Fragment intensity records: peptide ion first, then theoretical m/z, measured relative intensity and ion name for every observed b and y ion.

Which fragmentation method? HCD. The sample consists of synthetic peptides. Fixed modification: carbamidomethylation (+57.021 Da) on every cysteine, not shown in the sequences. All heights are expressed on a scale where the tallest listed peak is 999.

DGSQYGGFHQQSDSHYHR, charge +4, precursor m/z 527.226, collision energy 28
m/z=173.06; rel=110; annotation=b2
m/z=175.12; rel=56; annotation=y1
m/z=260.09; rel=47; annotation=b3
m/z=306.65; rel=25; annotation=y4 2+
m/z=312.18; rel=30; annotation=y2
m/z=350.17; rel=210; annotation=y5 2+
m/z=388.15; rel=37; annotation=b4
m/z=432.19; rel=43; annotation=y10 3+
m/z=451.20; rel=16; annotation=y7 2+
m/z=475.24; rel=79; annotation=y3
m/z=481.22; rel=29; annotation=y11 3+
m/z=500.22; rel=83; annotation=y12 3+
m/z=515.23; rel=33; annotation=y8 2+
m/z=519.23; rel=711; annotation=y13 3+
m/z=551.21; rel=14; annotation=b5
m/z=573.59; rel=999; annotation=y14 3+
m/z=579.26; rel=53; annotation=y9 2+
m/z=612.30; rel=18; annotation=y4
m/z=616.27; rel=47; annotation=y15 3+
m/z=645.28; rel=81; annotation=y16 3+
m/z=647.79; rel=68; annotation=y10 2+
m/z=664.29; rel=119; annotation=y17 3+
m/z=699.33; rel=16; annotation=y5
m/z=721.32; rel=15; annotation=y11 2+
m/z=749.83; rel=27; annotation=y12 2+
m/z=778.34; rel=135; annotation=y13 2+
m/z=859.87; rel=113; annotation=y14 2+

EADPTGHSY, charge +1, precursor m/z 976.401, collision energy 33
m/z=269.11; rel=32; annotation=y2
m/z=316.11; rel=39; annotation=b3
m/z=406.17; rel=383; annotation=y3
m/z=463.19; rel=304; annotation=y4
m/z=564.24; rel=143; annotation=y5
m/z=571.24; rel=92; annotation=b6
m/z=661.29; rel=999; annotation=y6
m/z=708.29; rel=397; annotation=b7
m/z=776.32; rel=94; annotation=y7
m/z=795.33; rel=236; annotation=b8

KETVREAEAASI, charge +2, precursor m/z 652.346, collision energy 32
m/z=132.10; rel=285; annotation=y1
m/z=219.13; rel=996; annotation=y2
m/z=258.14; rel=65; annotation=b2
m/z=290.17; rel=69; annotation=y3
m/z=359.19; rel=16; annotation=b3
m/z=361.21; rel=16; annotation=y4
m/z=372.21; rel=8; annotation=b6 2+
m/z=407.72; rel=53; annotation=b7 2+
m/z=472.25; rel=272; annotation=b8 2+
m/z=490.25; rel=33; annotation=y5
m/z=507.76; rel=721; annotation=b9 2+
m/z=543.28; rel=999; annotation=b10 2+
m/z=561.29; rel=7; annotation=y6
m/z=586.80; rel=673; annotation=b11 2+
m/z=614.36; rel=45; annotation=b5
m/z=743.40; rel=36; annotation=b6
m/z=814.44; rel=70; annotation=b7
m/z=846.43; rel=44; annotation=y8
m/z=943.48; rel=211; annotation=b8
m/z=945.50; rel=32; annotation=y9
m/z=1014.52; rel=234; annotation=b9
m/z=1046.55; rel=198; annotation=y10
m/z=1085.56; rel=456; annotation=b10
m/z=1172.59; rel=84; annotation=b11
m/z=1175.59; rel=156; annotation=y11

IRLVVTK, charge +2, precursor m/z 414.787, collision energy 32
m/z=147.11; rel=553; annotation=y1
m/z=241.68; rel=31; annotation=b4 2+
m/z=248.16; rel=429; annotation=y2
m/z=270.19; rel=112; annotation=b2
m/z=291.21; rel=11; annotation=b5 2+
m/z=341.73; rel=52; annotation=b6 2+
m/z=347.23; rel=64; annotation=y3
m/z=358.24; rel=12; annotation=y6 2+
m/z=383.28; rel=120; annotation=b3
m/z=446.30; rel=15; annotation=y4
m/z=482.34; rel=757; annotation=b4
m/z=559.38; rel=45; annotation=y5
m/z=581.41; rel=999; annotation=b5
m/z=682.46; rel=330; annotation=b6
m/z=715.48; rel=22; annotation=y6

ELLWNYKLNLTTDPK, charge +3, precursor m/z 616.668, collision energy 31
m/z=147.11; rel=50; annotation=y1
m/z=243.13; rel=243; annotation=b2
m/z=244.17; rel=999; annotation=y2
m/z=356.22; rel=47; annotation=b3
m/z=359.19; rel=17; annotation=y3
m/z=460.24; rel=28; annotation=y4
m/z=515.30; rel=32; annotation=y9 2+
m/z=542.30; rel=12; annotation=b4
m/z=561.29; rel=106; annotation=y5
m/z=596.83; rel=60; annotation=y10 2+
m/z=653.85; rel=250; annotation=y11 2+
m/z=656.34; rel=5; annotation=b5
m/z=674.37; rel=49; annotation=y6
m/z=746.89; rel=294; annotation=y12 2+
m/z=788.41; rel=83; annotation=y7
m/z=803.44; rel=176; annotation=y13 2+
m/z=819.40; rel=27; annotation=b6
m/z=859.98; rel=6; annotation=y14 2+
m/z=901.50; rel=108; annotation=y8
m/z=1029.59; rel=54; annotation=y9
m/z=1174.63; rel=5; annotation=b9
m/z=1192.66; rel=30; annotation=y10
m/z=1306.70; rel=16; annotation=y11

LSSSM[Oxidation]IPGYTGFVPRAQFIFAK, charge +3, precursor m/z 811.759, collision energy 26
m/z=147.11; rel=8; annotation=y1
m/z=183.11; rel=5; annotation=y3 2+
m/z=201.12; rel=21; annotation=b2
m/z=218.15; rel=11; annotation=y2
m/z=365.22; rel=17; annotation=y3
m/z=375.19; rel=4; annotation=b4
m/z=478.30; rel=3; annotation=y4
m/z=522.22; rel=63; annotation=b5
m/z=539.31; rel=4; annotation=y9 2+
m/z=588.85; rel=5; annotation=y10 2+
m/z=625.37; rel=3; annotation=y5
m/z=635.31; rel=52; annotation=b6
m/z=662.38; rel=2; annotation=y11 2+
m/z=690.89; rel=9; annotation=y12 2+
m/z=732.36; rel=3; annotation=b7
m/z=741.42; rel=20; annotation=y13 2+
m/z=822.95; rel=14; annotation=y14 2+
m/z=851.46; rel=34; annotation=y15 2+
m/z=899.99; rel=999; annotation=y16 2+
m/z=952.44; rel=3; annotation=b9
m/z=956.53; rel=101; annotation=y17 2+
m/z=978.49; rel=2; annotation=b18 2+
m/z=1030.05; rel=36; annotation=y18 2+
m/z=1035.03; rel=3; annotation=b19 2+
m/z=1073.56; rel=25; annotation=y19 2+
m/z=1077.62; rel=18; annotation=y9
m/z=1108.56; rel=2; annotation=b20 2+
m/z=1117.08; rel=27; annotation=y20 2+
m/z=1160.59; rel=12; annotation=y21 2+
m/z=1176.69; rel=3; annotation=y10
m/z=1323.76; rel=2; annotation=y11
m/z=1380.78; rel=4; annotation=y12
m/z=1481.83; rel=2; annotation=y13
m/z=1798.96; rel=4; annotation=y16

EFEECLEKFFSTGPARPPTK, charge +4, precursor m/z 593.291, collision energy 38
m/z=147.11; rel=385; annotation=y1
m/z=248.16; rel=36; annotation=y2
m/z=277.12; rel=319; annotation=b2
m/z=345.21; rel=75; annotation=y3
m/z=383.73; rel=768; annotation=y7 2+
m/z=406.16; rel=33; annotation=b3
m/z=412.24; rel=723; annotation=y8 2+
m/z=442.27; rel=560; annotation=y4
m/z=462.77; rel=286; annotation=y9 2+
m/z=478.60; rel=42; annotation=y13 3+
m/z=506.28; rel=279; annotation=y10 2+
m/z=559.31; rel=34; annotation=y15 3+
m/z=579.82; rel=151; annotation=y11 2+
m/z=598.37; rel=143; annotation=y5
m/z=612.65; rel=69; annotation=y16 3+
m/z=653.35; rel=142; annotation=y12 2+
m/z=669.40; rel=272; annotation=y6
m/z=717.40; rel=200; annotation=y13 2+
m/z=766.46; rel=891; annotation=y7
m/z=781.92; rel=102; annotation=y14 2+
m/z=823.48; rel=999; annotation=y8
m/z=838.46; rel=97; annotation=y15 2+
m/z=924.53; rel=334; annotation=y9
m/z=1011.56; rel=425; annotation=y10
m/z=1158.63; rel=141; annotation=y11
m/z=1305.69; rel=73; annotation=y12

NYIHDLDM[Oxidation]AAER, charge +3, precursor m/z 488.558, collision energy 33
m/z=175.12; rel=450; annotation=y1
m/z=188.10; rel=21; annotation=y3 2+
m/z=223.62; rel=25; annotation=y4 2+
m/z=264.63; rel=3; annotation=b4 2+
m/z=278.11; rel=176; annotation=b2
m/z=297.14; rel=73; annotation=y5 2+
m/z=304.16; rel=336; annotation=y2
m/z=322.15; rel=20; annotation=b5 2+
m/z=354.65; rel=17; annotation=y6 2+
m/z=375.20; rel=999; annotation=y3
m/z=391.20; rel=56; annotation=b3
m/z=411.19; rel=13; annotation=y7 2+
m/z=436.20; rel=78; annotation=b7 2+
m/z=446.24; rel=975; annotation=y4
m/z=468.71; rel=6; annotation=y8 2+
m/z=509.72; rel=12; annotation=b8 2+
m/z=537.24; rel=352; annotation=y9 2+
m/z=580.76; rel=3; annotation=b10 2+
m/z=593.27; rel=117; annotation=y5
m/z=593.78; rel=80; annotation=y10 2+
m/z=643.28; rel=65; annotation=b5
m/z=675.31; rel=19; annotation=y11 2+
m/z=708.30; rel=72; annotation=y6
m/z=756.37; rel=16; annotation=b6
m/z=821.38; rel=54; annotation=y7
m/z=871.39; rel=105; annotation=b7
m/z=936.41; rel=147; annotation=y8
m/z=1018.43; rel=14; annotation=b8
m/z=1073.47; rel=19; annotation=y9

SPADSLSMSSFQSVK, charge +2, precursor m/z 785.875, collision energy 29
m/z=147.11; rel=126; annotation=y1
m/z=185.09; rel=303; annotation=b2
m/z=246.18; rel=53; annotation=y2
m/z=256.13; rel=276; annotation=b3
m/z=333.21; rel=185; annotation=y3
m/z=371.16; rel=458; annotation=b4
m/z=458.19; rel=216; annotation=b5
m/z=461.27; rel=95; annotation=y4
m/z=571.27; rel=162; annotation=b6
m/z=608.34; rel=82; annotation=y5
m/z=658.30; rel=83; annotation=b7
m/z=658.31; rel=83; annotation=y12 2+
m/z=695.37; rel=152; annotation=y6
m/z=742.36; rel=229; annotation=y14 2+
m/z=782.40; rel=378; annotation=y7
m/z=789.34; rel=48; annotation=b8
m/z=876.38; rel=15; annotation=b9
m/z=913.44; rel=376; annotation=y8
m/z=1000.48; rel=999; annotation=y9
m/z=1113.56; rel=343; annotation=y10
m/z=1200.59; rel=337; annotation=y11
m/z=1238.54; rel=10; annotation=b12
m/z=1315.62; rel=286; annotation=y12
m/z=1386.66; rel=194; annotation=y13
m/z=1424.64; rel=10; annotation=b14

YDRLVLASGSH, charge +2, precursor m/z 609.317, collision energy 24
m/z=156.08; rel=999; annotation=y1
m/z=243.11; rel=180; annotation=y2
m/z=300.13; rel=108; annotation=y3
m/z=387.16; rel=245; annotation=y4
m/z=458.20; rel=160; annotation=y5
m/z=470.27; rel=373; annotation=y9 2+
m/z=527.79; rel=86; annotation=y10 2+
m/z=571.28; rel=166; annotation=y6
m/z=647.35; rel=164; annotation=b5
m/z=760.44; rel=138; annotation=b6
m/z=783.44; rel=44; annotation=y8
m/z=831.47; rel=173; annotation=b7
m/z=918.50; rel=102; annotation=b8
m/z=975.53; rel=160; annotation=b9
m/z=1062.56; rel=665; annotation=b10

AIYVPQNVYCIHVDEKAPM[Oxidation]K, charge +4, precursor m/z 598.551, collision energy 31
m/z=147.11; rel=62; annotation=y1
m/z=147.58; rel=11; annotation=y2 2+
m/z=185.13; rel=272; annotation=b2
m/z=294.15; rel=32; annotation=y2
m/z=348.19; rel=324; annotation=b3
m/z=360.19; rel=20; annotation=y6 2+
m/z=391.20; rel=147; annotation=y3
m/z=447.26; rel=80; annotation=b4
m/z=462.24; rel=33; annotation=y4
m/z=467.24; rel=15; annotation=y8 2+
m/z=502.91; rel=14; annotation=y12 3+
m/z=535.77; rel=68; annotation=y9 2+
m/z=544.31; rel=19; annotation=b5
m/z=592.31; rel=101; annotation=y10 2+
m/z=616.63; rel=21; annotation=y15 3+
m/z=648.98; rel=999; annotation=y16 3+
m/z=672.33; rel=81; annotation=y11 2+
m/z=682.00; rel=71; annotation=y17 3+
m/z=753.86; rel=263; annotation=y12 2+
m/z=786.41; rel=31; annotation=b7
m/z=803.39; rel=68; annotation=y13 2+
m/z=834.40; rel=57; annotation=y7
m/z=860.41; rel=160; annotation=y14 2+
m/z=924.44; rel=37; annotation=y15 2+
m/z=933.47; rel=47; annotation=y8
m/z=972.97; rel=120; annotation=y16 2+
m/z=1070.53; rel=33; annotation=y9

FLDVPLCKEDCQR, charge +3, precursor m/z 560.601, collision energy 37
m/z=175.12; rel=87; annotation=y1
m/z=261.16; rel=175; annotation=b2
m/z=303.18; rel=27; annotation=y2
m/z=376.19; rel=253; annotation=b3
m/z=418.19; rel=68; annotation=y6 2+
m/z=463.21; rel=270; annotation=y3
m/z=475.26; rel=6; annotation=b4
m/z=498.21; rel=348; annotation=y7 2+
m/z=554.75; rel=191; annotation=y8 2+
m/z=578.24; rel=190; annotation=y4
m/z=603.27; rel=999; annotation=y9 2+
m/z=652.81; rel=109; annotation=y10 2+
m/z=707.28; rel=327; annotation=y5
m/z=710.32; rel=42; annotation=y11 2+
m/z=766.86; rel=15; annotation=y12 2+
m/z=835.37; rel=295; annotation=y6
m/z=995.40; rel=433; annotation=y7
m/z=1108.49; rel=157; annotation=y8
m/z=1205.54; rel=218; annotation=y9

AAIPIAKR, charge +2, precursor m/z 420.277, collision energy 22
m/z=143.08; rel=47; annotation=b2
m/z=175.12; rel=19; annotation=y1
m/z=256.17; rel=155; annotation=b3
m/z=292.70; rel=706; annotation=y5 2+
m/z=303.21; rel=4; annotation=y2
m/z=349.24; rel=210; annotation=y6 2+
m/z=353.22; rel=8; annotation=b4
m/z=374.25; rel=21; annotation=y3
m/z=384.76; rel=23; annotation=y7 2+
m/z=466.30; rel=2; annotation=b5
m/z=487.34; rel=28; annotation=y4
m/z=537.34; rel=3; annotation=b6
m/z=584.39; rel=999; annotation=y5
m/z=665.43; rel=2; annotation=b7
m/z=697.47; rel=34; annotation=y6
m/z=768.51; rel=4; annotation=y7

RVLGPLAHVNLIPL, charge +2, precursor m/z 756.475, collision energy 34
m/z=132.10; rel=19; annotation=y1
m/z=229.15; rel=291; annotation=y2
m/z=256.18; rel=5; annotation=b2
m/z=342.24; rel=8; annotation=y3
m/z=354.23; rel=5; annotation=b7 2+
m/z=369.26; rel=9; annotation=b3
m/z=422.76; rel=329; annotation=b8 2+
m/z=426.28; rel=5; annotation=b4
m/z=472.30; rel=212; annotation=b9 2+
m/z=529.32; rel=999; annotation=b10 2+
m/z=585.86; rel=459; annotation=b11 2+
m/z=636.42; rel=25; annotation=b6
m/z=642.40; rel=46; annotation=b12 2+
m/z=707.46; rel=142; annotation=b7
m/z=844.52; rel=56; annotation=b8
m/z=943.58; rel=21; annotation=b9
m/z=1057.63; rel=16; annotation=b10
m/z=1170.71; rel=33; annotation=b11
m/z=1283.79; rel=92; annotation=b12